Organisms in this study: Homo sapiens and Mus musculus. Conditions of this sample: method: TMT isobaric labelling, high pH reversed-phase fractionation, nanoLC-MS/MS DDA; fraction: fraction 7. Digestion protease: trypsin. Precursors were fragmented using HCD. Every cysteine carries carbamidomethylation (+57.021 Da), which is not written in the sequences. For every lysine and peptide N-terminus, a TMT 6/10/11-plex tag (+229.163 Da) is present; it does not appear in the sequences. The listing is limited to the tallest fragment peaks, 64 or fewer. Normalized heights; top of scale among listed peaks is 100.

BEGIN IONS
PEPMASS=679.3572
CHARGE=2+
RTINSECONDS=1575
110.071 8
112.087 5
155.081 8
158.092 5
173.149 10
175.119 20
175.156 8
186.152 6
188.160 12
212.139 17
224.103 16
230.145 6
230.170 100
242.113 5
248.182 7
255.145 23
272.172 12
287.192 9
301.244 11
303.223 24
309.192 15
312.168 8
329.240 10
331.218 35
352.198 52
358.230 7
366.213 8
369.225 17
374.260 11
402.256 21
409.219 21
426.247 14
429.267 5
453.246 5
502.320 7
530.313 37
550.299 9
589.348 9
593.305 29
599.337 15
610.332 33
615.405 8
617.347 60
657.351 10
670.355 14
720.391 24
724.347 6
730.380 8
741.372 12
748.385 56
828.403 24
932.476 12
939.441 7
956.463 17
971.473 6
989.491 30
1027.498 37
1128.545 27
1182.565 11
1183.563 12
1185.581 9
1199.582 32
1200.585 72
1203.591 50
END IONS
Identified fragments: 175.119 (y1 +R), 272.172 (y2 +P), 369.225 (y3 +P), 426.247 (y4 +G), 610.332 (y6 +PS), 741.372 (y7 +M), 828.403 (y8 +S), 956.463 (y9 +Q), 1027.498 (y10 +A), 331.218 (b1 +T), 402.256 (b2 +A), 530.313 (b3 +Q), 617.347 (b4 +S), 748.385 (b5 +M), 932.476 (b7 +PS), 989.491 (b8 +G), 158.092 (y1-17), 255.145 (y2-17), 352.198 (y3-17), 409.219 (y4-17), 593.305 (y6-17), 724.347 (y7-17), 939.441 (y9-17), 599.337 (b4-18), 730.380 (b5-18), 303.223 (a1), 374.260 (a2), 502.320 (a3), 589.348 (a4), 720.391 (a5), 670.355 (parent-18^2+), 155.081 (int GP), 224.103 (int PSG-18), 242.113 (int PSG), 112.087 (imm R-17), 230.170 (intact tag)
Putative peptide: TAQSMPSGPPR
Est. probability: 99%
Next best: nothing close
Mods: only the fixed ones; Formula: C54[13C]4H97N16[15N]O18S; Theoretical neutral mass: 1356.7023 Da; Share of listed intensity explained: 67%; Bond coverage: 9 of 10; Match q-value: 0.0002; Stretches of unproven order: P6-S7